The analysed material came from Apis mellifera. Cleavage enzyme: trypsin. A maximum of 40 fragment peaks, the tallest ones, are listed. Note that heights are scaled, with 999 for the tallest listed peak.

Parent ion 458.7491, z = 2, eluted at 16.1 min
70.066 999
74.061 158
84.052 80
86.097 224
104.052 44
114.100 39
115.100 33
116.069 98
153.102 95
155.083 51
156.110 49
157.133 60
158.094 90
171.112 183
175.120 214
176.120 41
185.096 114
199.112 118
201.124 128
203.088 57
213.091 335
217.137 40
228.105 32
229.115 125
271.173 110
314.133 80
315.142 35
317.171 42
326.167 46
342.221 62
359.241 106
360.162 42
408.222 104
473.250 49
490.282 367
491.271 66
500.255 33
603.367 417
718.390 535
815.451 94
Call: TPDIMALR
Confidence: secure, 99%
Modifications: none | Elemental formula: C39H69N11O12S | Calculated monoisotopic mass: 915.4848 Da | Precursor mass error: -1.2 ppm | Share of listed intensity explained: 87% | Bond coverage: 6 of 7 | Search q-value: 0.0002 | Source protein: Cytochrome c oxidase subunit 4 (412396, A0A7M7LQ69) | Organism: Apis mellifera | Precursor neutral mass: 915.484 Da | Cleavage: one end was not made by the enzyme | Stretches of unproven order: A6-L7
Peak assignments: 70.07 [Imm-P] | 718.39 [y6] | 603.37 [y5] | 490.28 [y4] | 213.09 [internal-PD] | 86.10 [Imm-L/I] | 175.12 [y1] | 171.11 [a2] | 74.06 [a1] | 201.12 [internal-DI-CO] | 229.12 [internal-DI] | 199.11 [b2] | 185.10 [internal-PD-CO] | 271.17 [y2-NH3] | 359.24 [y3] | 408.22 [y7^2] | 815.45 [y7] | 158.09 [y1-NH3] | 314.13 [b3] | 342.22 [y3-NH3] | 203.09 [internal-MA] | 473.25 [y4-NH3] | 326.17 [internal-PDI] | 104.05 [Imm-M] | 360.16 [internal-DIM] | 176.12 [y1 M+1] | 315.14 [b3 M+1]